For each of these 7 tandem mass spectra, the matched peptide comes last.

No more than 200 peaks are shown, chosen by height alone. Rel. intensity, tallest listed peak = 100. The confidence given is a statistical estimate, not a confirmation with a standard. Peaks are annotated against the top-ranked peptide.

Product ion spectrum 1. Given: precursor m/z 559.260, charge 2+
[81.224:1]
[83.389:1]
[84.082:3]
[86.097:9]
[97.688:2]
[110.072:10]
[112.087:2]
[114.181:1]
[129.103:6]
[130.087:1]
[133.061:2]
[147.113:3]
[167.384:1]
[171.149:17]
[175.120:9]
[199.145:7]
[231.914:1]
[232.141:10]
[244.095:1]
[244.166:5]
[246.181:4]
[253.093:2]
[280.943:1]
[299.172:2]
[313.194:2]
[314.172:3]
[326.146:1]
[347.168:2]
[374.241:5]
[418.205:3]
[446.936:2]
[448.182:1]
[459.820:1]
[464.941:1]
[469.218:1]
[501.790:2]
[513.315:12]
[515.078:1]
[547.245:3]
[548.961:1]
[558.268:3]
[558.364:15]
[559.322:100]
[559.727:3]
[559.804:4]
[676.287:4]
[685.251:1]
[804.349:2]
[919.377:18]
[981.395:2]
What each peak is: y1 +R 175.120 | y2 +G 232.141 | y3 +D 347.168 | y4 +A 418.205 | y5 +E 547.245 | y6 +E 676.287 | y7 +Q 804.349 | y8 +D 919.377 | b2 +VV 199.145 | b3 +D 314.172 | a2 171.149 | int DQ 244.095 | imm. R-NH3 112.087
Rank 1: VVDQEEADGR, 0.99
Elemental formula: C44H72N14O20 | Explained intensity: 28% | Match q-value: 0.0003 | Observed mass: 1116.505 Da | Order not fixed by the main ion series: none

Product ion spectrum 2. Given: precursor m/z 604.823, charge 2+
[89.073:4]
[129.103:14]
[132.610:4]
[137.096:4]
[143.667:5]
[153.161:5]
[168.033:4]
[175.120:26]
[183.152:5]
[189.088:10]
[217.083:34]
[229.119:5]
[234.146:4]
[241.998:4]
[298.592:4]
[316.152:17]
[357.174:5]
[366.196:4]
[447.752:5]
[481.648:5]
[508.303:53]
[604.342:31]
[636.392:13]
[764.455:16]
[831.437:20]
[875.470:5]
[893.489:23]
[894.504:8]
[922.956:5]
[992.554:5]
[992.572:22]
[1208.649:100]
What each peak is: y1 +R 175.120 | y4 +PVH 508.303 | y5 +K 636.392 | y6 +Q 764.455 | y7 +E 893.489 | y8 +V 992.572 | b2 +SE 217.083 | b3 +V 316.152 | a2 189.088 | parent 1208.649 | int EV 229.119
Rank 1: SEVEQKPVHR, 0.99
Elemental formula: C51H85N17O17 | Explained intensity: 68% | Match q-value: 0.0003 | Observed mass: 1207.631 Da | Order not fixed by the main ion series: S1-E2, P7-H9

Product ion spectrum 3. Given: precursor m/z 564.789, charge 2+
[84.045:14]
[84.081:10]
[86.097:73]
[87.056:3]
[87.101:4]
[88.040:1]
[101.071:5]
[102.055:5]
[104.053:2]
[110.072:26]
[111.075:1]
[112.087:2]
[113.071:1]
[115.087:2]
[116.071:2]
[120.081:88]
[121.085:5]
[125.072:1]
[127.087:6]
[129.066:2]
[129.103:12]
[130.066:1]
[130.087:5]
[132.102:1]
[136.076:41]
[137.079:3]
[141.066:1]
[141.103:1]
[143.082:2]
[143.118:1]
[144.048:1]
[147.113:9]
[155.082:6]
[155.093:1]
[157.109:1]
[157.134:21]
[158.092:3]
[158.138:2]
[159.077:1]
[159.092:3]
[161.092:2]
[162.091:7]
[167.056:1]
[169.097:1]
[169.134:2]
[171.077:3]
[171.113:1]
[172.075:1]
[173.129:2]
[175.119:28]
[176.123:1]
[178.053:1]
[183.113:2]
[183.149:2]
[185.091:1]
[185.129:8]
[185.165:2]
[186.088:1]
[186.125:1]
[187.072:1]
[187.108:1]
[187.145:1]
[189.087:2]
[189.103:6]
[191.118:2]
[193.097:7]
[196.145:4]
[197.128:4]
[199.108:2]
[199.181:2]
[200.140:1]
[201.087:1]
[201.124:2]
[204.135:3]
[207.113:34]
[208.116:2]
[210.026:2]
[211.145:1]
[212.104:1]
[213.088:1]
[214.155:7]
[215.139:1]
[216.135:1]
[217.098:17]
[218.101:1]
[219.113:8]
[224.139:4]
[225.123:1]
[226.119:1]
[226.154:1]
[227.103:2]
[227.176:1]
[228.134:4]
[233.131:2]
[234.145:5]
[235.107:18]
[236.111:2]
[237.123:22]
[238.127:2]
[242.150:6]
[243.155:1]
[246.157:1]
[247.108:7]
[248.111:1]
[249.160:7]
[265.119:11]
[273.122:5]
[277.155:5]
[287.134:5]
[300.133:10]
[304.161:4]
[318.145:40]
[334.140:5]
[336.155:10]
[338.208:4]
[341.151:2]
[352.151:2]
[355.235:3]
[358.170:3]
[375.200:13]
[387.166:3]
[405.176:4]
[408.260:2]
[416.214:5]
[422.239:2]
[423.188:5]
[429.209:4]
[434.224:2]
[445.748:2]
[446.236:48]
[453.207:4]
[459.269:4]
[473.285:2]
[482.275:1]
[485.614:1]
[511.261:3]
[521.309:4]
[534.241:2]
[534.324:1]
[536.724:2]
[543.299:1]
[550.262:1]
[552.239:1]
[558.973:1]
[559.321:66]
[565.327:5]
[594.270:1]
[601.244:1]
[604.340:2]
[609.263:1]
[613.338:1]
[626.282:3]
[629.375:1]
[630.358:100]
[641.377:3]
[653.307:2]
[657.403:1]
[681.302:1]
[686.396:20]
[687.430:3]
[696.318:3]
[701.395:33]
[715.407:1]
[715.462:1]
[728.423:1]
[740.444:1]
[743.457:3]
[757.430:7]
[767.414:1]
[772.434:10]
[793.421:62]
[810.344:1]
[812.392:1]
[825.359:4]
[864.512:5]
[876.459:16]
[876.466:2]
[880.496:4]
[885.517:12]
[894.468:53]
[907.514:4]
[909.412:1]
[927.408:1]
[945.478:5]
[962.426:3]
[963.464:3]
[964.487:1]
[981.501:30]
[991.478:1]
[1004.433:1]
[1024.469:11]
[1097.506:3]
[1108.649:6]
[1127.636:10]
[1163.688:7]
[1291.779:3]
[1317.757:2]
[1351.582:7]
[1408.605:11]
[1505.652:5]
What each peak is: y1 +R 175.119 | y2 +E 304.161 | y3 +A 375.200 | y4 +A 446.236 | y5 +I 559.321 | y6 +A 630.358 | y7 +Y 793.421 | y8 +T 894.468 | y9 +S 981.501 | b2 +FS 235.107 | b3 +T 336.155 | y1-H2O 157.109 | y1-NH3 158.092 | y2-NH3 287.134 | y3-NH3 358.170 | y4-NH3 429.209 | y8-H2O 876.459 | b2-H2O 217.098 | b3-H2O 318.145 | a2 207.113 | int AA-CO 115.087 | int AA 143.082 | int AI-CO 157.134 | int ST-CO 161.092 | int ST-H2O 171.077 | int AI 185.129 | int ST 189.087 | int AE 201.087 | int TY-CO 237.123 | int TY-H2O 247.108 | int TY 265.119 | int STY-H2O 334.140 | int STY 352.151 | int STYA 423.188 | imm. E-H2O 84.045 | imm. L/I 86.097 | imm. E 102.055 | imm. R-NH3 112.087 | imm. F 120.081 | imm. Y 136.076 | imm. L/I iso1 87.101 | imm. F iso1 121.085 | imm. Y iso1 137.079 | int AI-CO iso1 158.138 | y1 iso1 176.123 | a2 iso1 208.116 | b2-H2O iso1 218.101 | b2 iso1 236.111 | int TY-CO iso1 238.127 | int TY-H2O iso1 248.111
Rank 1: FSTYAIAAER, 0.99
Elemental formula: C51H77N13O16 | Explained intensity: 63% | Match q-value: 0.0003 | Observed mass: 1127.563 Da | Order not fixed by the main ion series: none

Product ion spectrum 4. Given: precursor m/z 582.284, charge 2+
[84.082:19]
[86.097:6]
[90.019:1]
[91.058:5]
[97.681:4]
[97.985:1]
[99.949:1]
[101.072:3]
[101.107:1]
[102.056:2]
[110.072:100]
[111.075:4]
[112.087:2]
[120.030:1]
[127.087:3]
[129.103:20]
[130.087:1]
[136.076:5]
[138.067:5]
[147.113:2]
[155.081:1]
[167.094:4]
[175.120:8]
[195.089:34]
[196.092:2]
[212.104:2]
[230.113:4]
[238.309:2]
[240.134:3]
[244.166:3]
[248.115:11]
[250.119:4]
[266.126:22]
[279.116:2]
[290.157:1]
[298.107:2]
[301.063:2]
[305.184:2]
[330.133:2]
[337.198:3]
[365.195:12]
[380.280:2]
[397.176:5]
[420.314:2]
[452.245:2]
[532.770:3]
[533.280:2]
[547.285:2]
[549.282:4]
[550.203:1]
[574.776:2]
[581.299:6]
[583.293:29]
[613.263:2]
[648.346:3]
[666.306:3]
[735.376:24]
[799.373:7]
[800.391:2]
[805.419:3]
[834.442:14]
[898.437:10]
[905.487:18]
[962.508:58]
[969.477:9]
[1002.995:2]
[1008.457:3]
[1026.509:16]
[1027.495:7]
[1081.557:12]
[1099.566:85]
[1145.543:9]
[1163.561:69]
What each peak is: y1 +R 175.120 | y6 799.373 | y7 +V 898.437 | y8 +A 969.477 | y9 +G 1026.509 | b2 +HG 195.089 | b3 +A 266.126 | b4 +V 365.195 | y4-CH4SO 549.282 | y5-CH4SO 648.346 | y6-CH4SO 735.376 | y8-CH4SO 905.487 | y9-CH4SO 962.508 | b3-H2O 248.115 | b6-H2O 533.280 | a2 167.094 | a4 337.198 | parent 1163.561 | imm. Q 101.072 | imm. H 110.072 | imm. R-NH3 112.087 | imm. Y 136.076 | imm. H iso1 111.075 | b2 iso1 196.092
Rank 1: HGAVSVM(ox)QYR, 0.99
Elemental formula: C49H78N16O15S | Explained intensity: 59% | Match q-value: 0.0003 | Observed mass: 1162.553 Da | Order not fixed by the main ion series: S5-Y9

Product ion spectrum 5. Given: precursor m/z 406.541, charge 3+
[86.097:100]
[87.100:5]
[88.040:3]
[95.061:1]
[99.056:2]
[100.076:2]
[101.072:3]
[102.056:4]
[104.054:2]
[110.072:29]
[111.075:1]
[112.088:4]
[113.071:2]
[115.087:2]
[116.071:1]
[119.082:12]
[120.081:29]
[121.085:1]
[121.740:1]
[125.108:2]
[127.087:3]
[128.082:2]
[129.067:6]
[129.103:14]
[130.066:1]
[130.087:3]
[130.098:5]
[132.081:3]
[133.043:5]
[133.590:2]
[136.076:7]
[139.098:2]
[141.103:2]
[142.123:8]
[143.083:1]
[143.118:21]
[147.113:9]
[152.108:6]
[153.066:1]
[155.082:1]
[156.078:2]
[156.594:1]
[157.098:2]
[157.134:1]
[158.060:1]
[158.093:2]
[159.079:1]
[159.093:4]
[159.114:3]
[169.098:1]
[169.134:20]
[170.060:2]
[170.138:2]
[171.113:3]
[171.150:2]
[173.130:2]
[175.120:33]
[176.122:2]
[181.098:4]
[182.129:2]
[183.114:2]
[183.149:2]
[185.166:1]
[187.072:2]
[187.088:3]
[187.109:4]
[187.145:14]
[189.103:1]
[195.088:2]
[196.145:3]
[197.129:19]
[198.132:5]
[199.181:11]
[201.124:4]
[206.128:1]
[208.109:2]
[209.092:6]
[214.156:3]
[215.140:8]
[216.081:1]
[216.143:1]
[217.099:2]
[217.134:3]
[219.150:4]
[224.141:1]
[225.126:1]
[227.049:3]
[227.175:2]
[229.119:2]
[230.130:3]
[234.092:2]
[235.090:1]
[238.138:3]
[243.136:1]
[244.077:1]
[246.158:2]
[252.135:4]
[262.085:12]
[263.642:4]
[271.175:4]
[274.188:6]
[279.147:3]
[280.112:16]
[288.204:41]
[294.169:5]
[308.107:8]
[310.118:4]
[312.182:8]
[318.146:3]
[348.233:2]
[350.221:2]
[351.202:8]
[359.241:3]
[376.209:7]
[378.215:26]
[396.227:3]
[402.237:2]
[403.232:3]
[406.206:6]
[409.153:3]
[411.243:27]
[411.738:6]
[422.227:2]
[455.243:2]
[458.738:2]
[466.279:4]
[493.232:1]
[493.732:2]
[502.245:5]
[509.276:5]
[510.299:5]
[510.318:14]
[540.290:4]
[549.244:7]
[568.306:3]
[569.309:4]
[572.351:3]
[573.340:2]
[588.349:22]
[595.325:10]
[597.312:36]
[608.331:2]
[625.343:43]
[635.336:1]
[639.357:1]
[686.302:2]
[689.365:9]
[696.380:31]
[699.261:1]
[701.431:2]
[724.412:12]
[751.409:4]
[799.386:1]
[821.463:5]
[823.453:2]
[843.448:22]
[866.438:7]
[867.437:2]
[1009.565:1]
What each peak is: y1 +R 175.120 | y2 +I 288.204 | y3 +D 403.232 | y4 +H 540.290 | y5 +G 597.312 | y6 +V 696.380 | y7 +F 843.448 | y7^2 422.227 | y8^2 +C(cam) 502.245 | b2 +LT 215.140 | y1-NH3 158.093 | y2-NH3 271.175 | y8-NH3^2 493.732 | b2-H2O 197.129 | a2 187.145 | int VG-CO 129.103 | int VG 157.098 | int GH 195.088 | int DI-CO 201.124 | int DI 229.119 | int TC(cam)-CO 234.092 | int TC(cam)-H2O 244.077 | int TC(cam) 262.085 | int C(cam)F-CO 280.112 | int C(cam)F 308.107 | int GHD 310.118 | int TC(cam)F 409.153 | imm. L/I 86.097 | imm. D 88.040 | imm. H 110.072 | imm. R-NH3 112.088 | imm. F 120.081 | imm. C(cam) 133.043 | imm. L/I iso1 87.100 | imm. H iso1 111.075 | imm. F iso1 121.085 | y1 iso1 176.122 | b2-H2O iso1 198.132 | b2 iso1 216.143
Rank 1: LTC(cam)FVGHDIR, 0.99
Elemental formula: C53H84N16O15S | Explained intensity: 47% | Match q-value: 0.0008 | Observed mass: 1216.601 Da | Order not fixed by the main ion series: L1-T2

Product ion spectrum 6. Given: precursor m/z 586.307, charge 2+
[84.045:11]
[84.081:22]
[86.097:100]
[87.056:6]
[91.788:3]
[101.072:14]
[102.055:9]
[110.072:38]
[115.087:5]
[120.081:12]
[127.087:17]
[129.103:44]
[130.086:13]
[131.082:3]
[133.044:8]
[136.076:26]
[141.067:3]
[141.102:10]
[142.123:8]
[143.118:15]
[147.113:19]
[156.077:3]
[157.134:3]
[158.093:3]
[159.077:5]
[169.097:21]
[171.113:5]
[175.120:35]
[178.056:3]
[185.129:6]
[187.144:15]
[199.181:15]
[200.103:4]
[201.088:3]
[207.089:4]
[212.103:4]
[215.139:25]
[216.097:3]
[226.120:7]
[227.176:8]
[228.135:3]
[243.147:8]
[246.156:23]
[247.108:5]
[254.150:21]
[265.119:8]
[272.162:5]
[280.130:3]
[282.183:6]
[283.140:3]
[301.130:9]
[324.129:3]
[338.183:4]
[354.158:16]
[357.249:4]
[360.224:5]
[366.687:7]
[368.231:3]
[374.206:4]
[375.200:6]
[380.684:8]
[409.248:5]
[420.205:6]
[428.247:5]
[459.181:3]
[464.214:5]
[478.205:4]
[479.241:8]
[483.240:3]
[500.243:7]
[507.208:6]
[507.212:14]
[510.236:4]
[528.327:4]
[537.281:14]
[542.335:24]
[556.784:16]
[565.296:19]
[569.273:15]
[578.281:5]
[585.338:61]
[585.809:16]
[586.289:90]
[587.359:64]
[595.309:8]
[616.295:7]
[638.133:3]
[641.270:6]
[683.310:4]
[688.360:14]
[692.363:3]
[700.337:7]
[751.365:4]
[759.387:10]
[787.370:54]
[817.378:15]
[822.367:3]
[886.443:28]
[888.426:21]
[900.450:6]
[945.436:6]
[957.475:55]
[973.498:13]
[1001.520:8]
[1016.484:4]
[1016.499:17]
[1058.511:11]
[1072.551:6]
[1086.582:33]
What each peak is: y1 +R 175.120 | y2 +A 246.156 | y3 +E 375.200 | y6 +NPN 700.337 | y7 +S 787.370 | y8 +I 900.450 | y9 +G 957.475 | y9^2 479.241 | b2 +IT 215.139 | b3 +G 272.162 | y1-NH3 158.093 | y5-NH3 569.273 | y6-NH3 683.310 | b3-H2O 254.150 | a2 187.144 | imm. E-H2O 84.045 | imm. L/I 86.097 | imm. N 87.056 | imm. E 102.055
Rank 1: ITGISNPNEAR, 0.99
Elemental formula: C48H82N16O18 | Explained intensity: 28% | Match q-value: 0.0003 | Observed mass: 1170.599 Da | Order not fixed by the main ion series: I1-T2, N6-N8

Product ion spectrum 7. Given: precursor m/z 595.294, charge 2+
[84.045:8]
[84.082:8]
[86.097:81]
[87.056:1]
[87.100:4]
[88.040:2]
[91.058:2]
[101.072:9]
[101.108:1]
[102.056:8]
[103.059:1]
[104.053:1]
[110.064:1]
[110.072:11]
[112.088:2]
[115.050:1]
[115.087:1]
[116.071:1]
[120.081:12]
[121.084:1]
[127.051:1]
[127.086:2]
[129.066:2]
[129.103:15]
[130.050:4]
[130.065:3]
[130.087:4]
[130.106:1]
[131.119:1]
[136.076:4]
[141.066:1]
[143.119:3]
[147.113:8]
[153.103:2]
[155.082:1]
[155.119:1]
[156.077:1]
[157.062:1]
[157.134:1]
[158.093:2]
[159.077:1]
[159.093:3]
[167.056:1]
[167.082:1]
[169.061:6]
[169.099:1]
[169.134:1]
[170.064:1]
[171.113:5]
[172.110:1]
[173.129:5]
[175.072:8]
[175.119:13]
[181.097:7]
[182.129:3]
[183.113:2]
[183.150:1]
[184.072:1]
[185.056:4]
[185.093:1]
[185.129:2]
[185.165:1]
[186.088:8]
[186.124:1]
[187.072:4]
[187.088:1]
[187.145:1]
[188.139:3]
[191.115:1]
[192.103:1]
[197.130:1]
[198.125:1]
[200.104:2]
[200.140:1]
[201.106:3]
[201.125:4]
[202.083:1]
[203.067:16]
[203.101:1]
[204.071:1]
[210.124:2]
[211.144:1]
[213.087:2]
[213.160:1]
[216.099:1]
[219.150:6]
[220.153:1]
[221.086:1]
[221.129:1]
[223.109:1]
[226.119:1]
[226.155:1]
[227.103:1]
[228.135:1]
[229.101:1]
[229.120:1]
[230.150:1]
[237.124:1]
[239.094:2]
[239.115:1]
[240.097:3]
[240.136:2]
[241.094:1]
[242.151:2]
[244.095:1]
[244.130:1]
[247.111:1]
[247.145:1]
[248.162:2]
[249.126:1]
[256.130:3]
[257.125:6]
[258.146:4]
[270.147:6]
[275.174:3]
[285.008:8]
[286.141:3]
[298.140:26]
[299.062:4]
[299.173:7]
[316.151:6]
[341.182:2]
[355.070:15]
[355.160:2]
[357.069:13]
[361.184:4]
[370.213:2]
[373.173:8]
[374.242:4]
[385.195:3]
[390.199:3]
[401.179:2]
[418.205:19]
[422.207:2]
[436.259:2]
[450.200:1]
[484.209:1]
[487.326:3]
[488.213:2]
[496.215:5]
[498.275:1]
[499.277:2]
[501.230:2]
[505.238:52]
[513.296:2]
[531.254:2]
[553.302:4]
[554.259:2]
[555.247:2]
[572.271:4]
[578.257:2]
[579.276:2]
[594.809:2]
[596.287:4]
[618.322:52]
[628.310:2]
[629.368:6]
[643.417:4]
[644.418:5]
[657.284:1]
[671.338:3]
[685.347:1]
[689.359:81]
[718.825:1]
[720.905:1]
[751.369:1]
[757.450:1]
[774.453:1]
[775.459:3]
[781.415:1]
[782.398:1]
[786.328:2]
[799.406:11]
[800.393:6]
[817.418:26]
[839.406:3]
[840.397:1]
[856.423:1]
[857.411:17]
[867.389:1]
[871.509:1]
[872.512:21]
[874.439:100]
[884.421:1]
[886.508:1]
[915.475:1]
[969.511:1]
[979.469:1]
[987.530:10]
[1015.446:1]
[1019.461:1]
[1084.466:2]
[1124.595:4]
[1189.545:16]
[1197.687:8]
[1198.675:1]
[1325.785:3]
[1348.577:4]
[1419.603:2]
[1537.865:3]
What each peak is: y1 +R 175.119 | y3 +GE 361.184 | y4 +G 418.205 | y5 +S 505.238 | y6 +L 618.322 | y7 +A 689.359 | y8 +Q 817.418 | y9 +G 874.439 | y10 +L 987.530 | b2 +DS 203.067 | b3 +L 316.151 | b4 +G 373.173 | b5 +Q 501.230 | b6 +A 572.271 | b7 +L 685.347 | y1-NH3 158.093 | y4-NH3 401.179 | y5-NH3 488.213 | y8-H2O 799.406 | y8-NH3 800.393 | y9-H2O 856.423 | y9-NH3 857.411 | y10-H2O 969.511 | b2-H2O 185.056 | b3-H2O 298.140 | b4-H2O 355.160 | b5-NH3 484.209 | b6-H2O 554.259 | b6-NH3 555.247 | a1 88.040 | a2 175.072 | int GG-CO 87.056 | int GG 115.050 | int LG-CO 143.119 | int AL-CO 157.134 | int GE-CO 159.077 | int GE-H2O 169.061 | int LG 171.113 | int QA-CO 172.110 | int SL-CO 173.129 | int SL-H2O 183.113 | int SGG-H2O 184.072 | int AL 185.129 | int GQ 186.088 | int GE 187.072 | int QA 200.104 | int SL 201.125 | int SGG 202.083 | int SLG-H2O 240.136 | int GGE 244.095 | int GQA 257.125 | int SLG 258.146 | int LGQ 299.173 | imm. E-H2O 84.045 | imm. L/I 86.097 | imm. Q 101.072 | imm. E 102.056 | imm. R-NH3 112.088 | imm. L/I iso1 87.100 | imm. E iso1 103.059 | int GE-H2O iso1 170.064 | b2 iso1 204.071
Rank 1: DSLGQALSGGER, 0.99
Elemental formula: C47H80N16O20 | Explained intensity: 64% | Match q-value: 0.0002 | Observed mass: 1188.573 Da | Order not fixed by the main ion series: D1-S2, G10-E11

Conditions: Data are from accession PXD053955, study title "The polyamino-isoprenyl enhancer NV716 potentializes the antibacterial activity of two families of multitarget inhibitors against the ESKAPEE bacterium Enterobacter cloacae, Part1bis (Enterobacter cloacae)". The sample derives from Enterobacter cloacae. Enzymatic digestion was performed using trypsin. The spectra were recorded on Q Exactive Plus. These are deconvoluted peaks, so an ion of higher charge, the precursor included, can appear at its 1+ m/z.